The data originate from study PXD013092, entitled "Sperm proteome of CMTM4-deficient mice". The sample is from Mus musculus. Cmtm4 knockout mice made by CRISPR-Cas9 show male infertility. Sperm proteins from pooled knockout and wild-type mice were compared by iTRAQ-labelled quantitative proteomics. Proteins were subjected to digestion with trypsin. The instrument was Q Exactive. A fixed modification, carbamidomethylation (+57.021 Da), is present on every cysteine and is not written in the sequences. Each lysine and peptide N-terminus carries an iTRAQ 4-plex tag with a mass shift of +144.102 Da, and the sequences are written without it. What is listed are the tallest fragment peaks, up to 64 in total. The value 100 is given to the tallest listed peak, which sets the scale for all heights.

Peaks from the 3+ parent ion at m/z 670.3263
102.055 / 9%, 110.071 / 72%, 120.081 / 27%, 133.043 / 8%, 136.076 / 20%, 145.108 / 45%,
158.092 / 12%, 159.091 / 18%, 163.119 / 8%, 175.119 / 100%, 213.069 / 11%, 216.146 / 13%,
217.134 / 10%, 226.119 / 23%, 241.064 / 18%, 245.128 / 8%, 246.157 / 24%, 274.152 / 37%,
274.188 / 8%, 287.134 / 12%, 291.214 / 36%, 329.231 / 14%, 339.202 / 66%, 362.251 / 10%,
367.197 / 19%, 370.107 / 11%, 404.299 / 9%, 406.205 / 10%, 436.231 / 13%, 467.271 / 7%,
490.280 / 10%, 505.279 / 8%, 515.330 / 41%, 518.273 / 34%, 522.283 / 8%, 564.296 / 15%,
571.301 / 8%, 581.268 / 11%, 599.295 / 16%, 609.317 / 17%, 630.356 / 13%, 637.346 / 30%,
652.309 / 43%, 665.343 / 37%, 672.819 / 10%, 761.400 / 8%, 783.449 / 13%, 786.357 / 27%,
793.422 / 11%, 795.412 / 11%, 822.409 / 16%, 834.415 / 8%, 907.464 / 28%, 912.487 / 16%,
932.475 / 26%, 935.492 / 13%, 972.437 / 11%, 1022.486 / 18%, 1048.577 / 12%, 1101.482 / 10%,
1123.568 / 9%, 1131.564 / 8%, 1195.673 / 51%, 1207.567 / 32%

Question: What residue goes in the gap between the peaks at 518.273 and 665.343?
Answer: The residue mass of phenylalanine (F) is 147.068, which matches the gap of 147.070.

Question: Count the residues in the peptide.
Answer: Peptide length = 15 residues.

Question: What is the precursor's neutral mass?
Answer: That works out to 2007.957 Da: (m/z − 1.00728) × 3.

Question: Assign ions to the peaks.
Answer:
mz,ion
175.119,y_1
110.071,imm. H
145.108,tag ion
515.330,y_4
274.152,b_1
665.343,b_4
518.273,b_3
1207.567,y_10
637.346,a_4
907.464,y_7
120.081,imm. F
246.157,a_1
136.076,imm. Y
1022.486,y_8
630.356,y_5
158.092,y_1-NH3
793.422,y_6
672.819,y_11(2+)
490.280,a_3
217.134,int(PF-CO)
102.055,imm. E
245.128,int(PF)
274.188,y_2

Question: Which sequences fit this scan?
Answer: EPFFHGQDNYDQLVR [99%]

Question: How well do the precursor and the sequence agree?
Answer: Taking 670.3260 as the calculated m/z, the error equals +0.5 ppm.

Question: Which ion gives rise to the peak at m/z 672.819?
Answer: m/z: 672.819 | Ion: y_11(2+) | Description: the last 11 residues (HGQDNYDQLVR), charge 2+

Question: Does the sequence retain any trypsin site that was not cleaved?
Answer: No site was missed.

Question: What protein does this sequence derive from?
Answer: Casein kinase II subunit alpha' (Csnk2a2, O54833), residues 231 to 245.